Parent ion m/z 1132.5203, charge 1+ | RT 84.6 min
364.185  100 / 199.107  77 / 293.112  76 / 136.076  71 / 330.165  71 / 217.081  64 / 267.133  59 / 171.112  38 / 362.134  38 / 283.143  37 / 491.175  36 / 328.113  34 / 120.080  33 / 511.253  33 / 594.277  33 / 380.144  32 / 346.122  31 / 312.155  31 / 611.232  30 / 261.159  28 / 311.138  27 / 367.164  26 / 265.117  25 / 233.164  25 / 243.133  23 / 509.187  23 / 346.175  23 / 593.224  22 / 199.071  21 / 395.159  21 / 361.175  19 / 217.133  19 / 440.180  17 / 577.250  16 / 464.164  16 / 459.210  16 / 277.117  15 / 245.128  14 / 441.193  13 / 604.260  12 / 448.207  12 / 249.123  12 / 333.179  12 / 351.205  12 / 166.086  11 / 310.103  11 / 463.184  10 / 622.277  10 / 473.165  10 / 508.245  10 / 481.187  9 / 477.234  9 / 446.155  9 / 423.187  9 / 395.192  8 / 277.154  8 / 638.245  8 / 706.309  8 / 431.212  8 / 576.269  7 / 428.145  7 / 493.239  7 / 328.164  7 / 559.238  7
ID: YESELFPTF
Certainty: 99%
Calculated monoisotopic mass: 1131.5124 Da
Mass error: +0.5 ppm
Explained intensity: 48%
Cleavages seen: 7 of 8
Measured neutral mass: 1131.513 Da
Residues the ladder does not order: Y1-E2
Peak annotations: 120.080 [Imm-F], 136.076 [Imm-Y], 166.086 [y1+], 249.123 [y2-H2O+], 265.117 [a2+], 267.133 [y2+], 293.112 [b2+], 312.155 [int(SEL-H2O)], 328.113 [int(ESE-H2O)], 330.165 [int(SEL)], 346.122 [int(ESE)], 346.175 [y3-H2O+], 364.185 [y3+], 380.144 [b3+], 459.210 [int(ESEL)], 477.234 [int(SELF)], 491.175 [b4-H2O+], 493.239 [y4-H2O+], 509.187 [b4+], 511.253 [y4+], 604.260 [b5-H2O+]

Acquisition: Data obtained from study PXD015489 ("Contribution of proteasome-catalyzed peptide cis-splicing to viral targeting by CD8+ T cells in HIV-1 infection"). Source species: Homo sapiens. Conditions of this sample: strain: C8166; material: T cell line cells; treatment: HIV-1 IIIB infection; extract: HLA class I-bound peptides (W6/32 immunoprecipitation). No protease digestion was performed before the peptides were measured. The measurements were made on Orbitrap Fusion Lumos.